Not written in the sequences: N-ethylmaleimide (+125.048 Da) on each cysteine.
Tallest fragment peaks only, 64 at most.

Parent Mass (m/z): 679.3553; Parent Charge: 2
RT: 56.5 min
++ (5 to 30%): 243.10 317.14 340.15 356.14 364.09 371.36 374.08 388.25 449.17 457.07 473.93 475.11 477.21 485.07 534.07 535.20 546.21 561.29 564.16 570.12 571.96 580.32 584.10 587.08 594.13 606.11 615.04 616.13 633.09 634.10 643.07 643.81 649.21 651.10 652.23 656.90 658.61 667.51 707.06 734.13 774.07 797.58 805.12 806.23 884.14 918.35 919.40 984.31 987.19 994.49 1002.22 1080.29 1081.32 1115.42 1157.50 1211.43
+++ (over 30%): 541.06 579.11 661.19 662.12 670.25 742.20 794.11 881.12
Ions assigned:
- y(2)-NH3, 243.10
- y(3), 317.14
- b(3), 364.09
- y(4)-NH3, 371.36
- y(4), 388.25
- a(4), 449.17
- y(5)-H2O, 457.07
- y(5), 475.11
- b(4), 477.21
- b(5)-H2O, 546.21
- b(5), 564.16
- y(11) 2+, 579.11
- y(6), 606.11
- b(6)-H2O, 633.09
- b(6), 651.10
- b(6) iso1, 652.23
- precursor-H2O 2+, 670.25
- y(7), 707.06
- b(7)-H2O, 734.13
- y(8), 794.11
- y(9), 881.12
- y(10), 994.49
- b(11)-H2O, 1080.29
- y(11), 1157.50
- b(12), 1211.43
ID: SIYLSSTMSAGIK
Conf.: 99%
Next best: -
Molecular formula: C59H100N14O20S
Precursor error: +0.1 ppm
Matched intensity: 45%
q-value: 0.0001

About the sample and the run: Proteins were proteolysed with trypsin. Which instrument and fragmentation? Orbitrap Fusion Lumos and CID. Fragment m/z values are accurate only to about 0.5.